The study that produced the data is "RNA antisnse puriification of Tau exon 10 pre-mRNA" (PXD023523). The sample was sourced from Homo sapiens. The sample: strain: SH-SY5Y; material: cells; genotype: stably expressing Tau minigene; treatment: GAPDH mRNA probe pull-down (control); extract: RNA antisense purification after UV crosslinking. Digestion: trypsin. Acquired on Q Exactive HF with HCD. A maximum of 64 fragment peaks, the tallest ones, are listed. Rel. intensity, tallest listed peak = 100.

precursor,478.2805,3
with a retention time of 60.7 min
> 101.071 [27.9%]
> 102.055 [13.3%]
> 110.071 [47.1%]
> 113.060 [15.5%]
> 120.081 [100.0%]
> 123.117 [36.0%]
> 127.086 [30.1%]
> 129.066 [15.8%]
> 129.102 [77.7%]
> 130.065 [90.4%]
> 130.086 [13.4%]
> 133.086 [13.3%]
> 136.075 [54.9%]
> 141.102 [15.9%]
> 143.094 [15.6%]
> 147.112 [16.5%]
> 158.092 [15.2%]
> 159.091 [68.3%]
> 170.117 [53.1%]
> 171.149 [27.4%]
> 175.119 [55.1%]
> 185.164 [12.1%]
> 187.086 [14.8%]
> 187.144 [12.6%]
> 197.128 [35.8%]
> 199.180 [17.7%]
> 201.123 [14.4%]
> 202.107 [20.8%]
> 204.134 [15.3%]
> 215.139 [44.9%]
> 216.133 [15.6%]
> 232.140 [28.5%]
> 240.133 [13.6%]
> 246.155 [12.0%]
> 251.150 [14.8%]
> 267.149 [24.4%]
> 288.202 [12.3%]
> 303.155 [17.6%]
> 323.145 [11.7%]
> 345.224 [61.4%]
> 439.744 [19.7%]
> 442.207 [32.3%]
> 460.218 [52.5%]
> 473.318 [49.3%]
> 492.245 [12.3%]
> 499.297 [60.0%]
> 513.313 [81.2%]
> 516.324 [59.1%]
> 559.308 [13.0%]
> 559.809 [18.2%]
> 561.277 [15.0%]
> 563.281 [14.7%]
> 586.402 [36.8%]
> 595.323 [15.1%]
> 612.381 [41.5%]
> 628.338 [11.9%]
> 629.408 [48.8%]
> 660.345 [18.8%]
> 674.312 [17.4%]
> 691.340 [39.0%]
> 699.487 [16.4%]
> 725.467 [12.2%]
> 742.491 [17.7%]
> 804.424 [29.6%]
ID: SKEFAQIIK(carb)IGR
Posterior probability: 90%
Close rivals: none found
Modifications: carbamylation on K9
Chemical formula: C64H109N19O18
Calculated monoisotopic mass: 1431.8198 Da
Matched intensity: 35%
Protein match: Fumarate hydratase, mitochondrial (FH, P07954)
Residues: 222-233
Measured neutral mass: 1431.820 Da
Stretches of unproven order: S1-K2, E3-F4
Peaks accounted for: imm. Q 101.071, imm. E 102.055, imm. F 120.081, y1-17 158.092, y1 175.119, b2 216.133, y2 232.140, y3 345.224, b4 492.245, y4-17 499.297, y4 516.324, b5 563.281, y5-17 612.381, y5 629.408, b6-17 674.312, b6 691.340, y6-17 725.467, y6 742.491, b7 804.424